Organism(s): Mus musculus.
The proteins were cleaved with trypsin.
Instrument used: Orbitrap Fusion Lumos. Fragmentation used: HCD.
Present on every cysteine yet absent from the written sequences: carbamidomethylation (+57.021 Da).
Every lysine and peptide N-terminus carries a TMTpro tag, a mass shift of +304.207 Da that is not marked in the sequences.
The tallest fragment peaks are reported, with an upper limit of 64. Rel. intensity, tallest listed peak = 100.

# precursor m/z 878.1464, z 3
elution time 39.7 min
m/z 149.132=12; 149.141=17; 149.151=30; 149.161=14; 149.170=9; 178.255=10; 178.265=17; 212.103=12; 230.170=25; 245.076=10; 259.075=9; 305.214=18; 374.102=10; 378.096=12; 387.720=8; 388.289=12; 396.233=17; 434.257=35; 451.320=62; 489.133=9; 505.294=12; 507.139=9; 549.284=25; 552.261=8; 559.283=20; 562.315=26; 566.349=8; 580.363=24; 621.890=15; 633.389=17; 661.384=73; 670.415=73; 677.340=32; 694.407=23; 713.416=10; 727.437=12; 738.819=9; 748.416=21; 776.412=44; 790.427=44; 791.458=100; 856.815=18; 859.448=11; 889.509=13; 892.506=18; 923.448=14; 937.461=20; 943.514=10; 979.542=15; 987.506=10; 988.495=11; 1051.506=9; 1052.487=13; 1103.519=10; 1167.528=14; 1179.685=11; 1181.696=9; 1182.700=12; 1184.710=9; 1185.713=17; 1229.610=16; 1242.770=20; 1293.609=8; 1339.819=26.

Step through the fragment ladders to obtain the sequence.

From precursor m/z 878.1464 and charge 3+, the neutral mass comes to 2631.417 Da.

y-ion series, C-terminus onward, starting at 19.018 (water plus a proton):
y1 451.320: +432.302 = K(+304.21)
y2 566.349: +115.029 = D
y3 713.416: +147.067 = F
y5 1242.770: +529.354 = a gap that may be K(+304.21) + P (this step gives no order)
y6 1339.819: +97.049 = P
From the last y ion to the intact peptide (MH+): 1292.61 = a stretch of undetermined residues

b series, read from the N-terminus, starting from a proton (1.007):
b1 434.257: +433.250 = E with the terminal +304.21
b2 549.284: +115.027 = D
b3 677.340: +128.056 = Q
b4 776.412: +99.072 = V
b5 923.448: +147.036 = M(+15.99)
b6 1051.506: +128.058 = Q
b8 1293.609: +242.103 = a gap that may be N + Q (this step gives no order)

The steps fix EDQVM[Oxidation]Q<gap 242.103>P<gap 529.354>FDK, where a mass stands for residues that they leave open.

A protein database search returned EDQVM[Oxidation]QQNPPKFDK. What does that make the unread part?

242.103 Da is QN, whose residues add up to 242.102.
529.354 Da is PK[TMTpro], whose residues add up to 529.355.
The peptide's calculated mass is 2631.415 Da.

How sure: very strong
Fragment ions: 305.214 is cleaved tag; 434.257 is b1; 451.320 is y1; 549.284 is b2; 566.349 is y2; 621.890 is y5++; 670.415 is y6++; 677.340 is b3; 713.416 is y3; 727.437 is y7++; 748.416 is a4; 776.412 is b4; 791.458 is y8++; 856.815 is precursor-CH4SO+++; 859.448 is b5-CH4SO; 889.509 is int(PPKFD); 923.448 is b5; 987.506 is b6-CH4SO; 1051.506 is b6; 1229.610 is b8-CH4SO; 1242.770 is y5; 1293.609 is b8; 1339.819 is y6